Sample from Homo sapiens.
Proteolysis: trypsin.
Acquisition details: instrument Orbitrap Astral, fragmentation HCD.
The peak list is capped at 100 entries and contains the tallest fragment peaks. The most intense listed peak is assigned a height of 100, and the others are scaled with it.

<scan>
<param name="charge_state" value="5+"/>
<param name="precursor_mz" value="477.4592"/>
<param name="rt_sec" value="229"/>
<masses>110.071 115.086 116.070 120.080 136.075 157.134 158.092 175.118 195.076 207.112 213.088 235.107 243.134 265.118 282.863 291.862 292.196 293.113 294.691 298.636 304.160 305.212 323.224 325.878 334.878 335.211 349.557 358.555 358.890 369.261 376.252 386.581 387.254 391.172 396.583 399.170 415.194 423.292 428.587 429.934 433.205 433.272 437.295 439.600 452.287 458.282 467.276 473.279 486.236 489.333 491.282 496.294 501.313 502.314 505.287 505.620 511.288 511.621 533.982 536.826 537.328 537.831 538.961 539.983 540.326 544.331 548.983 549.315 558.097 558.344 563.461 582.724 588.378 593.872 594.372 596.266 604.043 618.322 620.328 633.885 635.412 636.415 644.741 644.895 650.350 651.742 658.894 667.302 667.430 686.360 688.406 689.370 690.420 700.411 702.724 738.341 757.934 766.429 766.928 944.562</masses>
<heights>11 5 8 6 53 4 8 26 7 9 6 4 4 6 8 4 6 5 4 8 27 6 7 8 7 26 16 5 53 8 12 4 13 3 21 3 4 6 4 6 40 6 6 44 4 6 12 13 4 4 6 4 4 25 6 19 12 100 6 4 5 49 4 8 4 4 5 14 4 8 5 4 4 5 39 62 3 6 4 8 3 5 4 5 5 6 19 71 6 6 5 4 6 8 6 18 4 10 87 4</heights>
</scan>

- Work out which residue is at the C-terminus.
  R = arginine.

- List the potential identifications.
  (+304.21)-K(+304.21)HEAIETDIAAYEER [0.99]

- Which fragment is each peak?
  Imm-H: 110.071
Imm-Y: 136.075
y1-NH3: 158.092
y1: 175.118
int AY-CO: 207.112
int AY: 235.107
int IE: 243.134
int YE-CO: 265.118
b2³⁺: 292.196
int YE: 293.113
y4²⁺: 298.636
y2: 304.160
whole tag: 305.212
b3³⁺: 335.211
b4³⁺: 358.890
b1²⁺: 369.261
b5³⁺: 396.583
y3-H2O: 415.194
y3: 433.205
b6³⁺: 439.600
b7³⁺: 473.279
b3²⁺: 502.314
b8³⁺: 511.621
b4²⁺: 537.831
b9³⁺: 549.315
b5²⁺: 594.372
y4: 596.266
b6²⁺: 658.894
y5: 667.302
b7-H2O²⁺: 700.411
y6: 738.341
b8-H2O²⁺: 757.934
b8²⁺: 766.928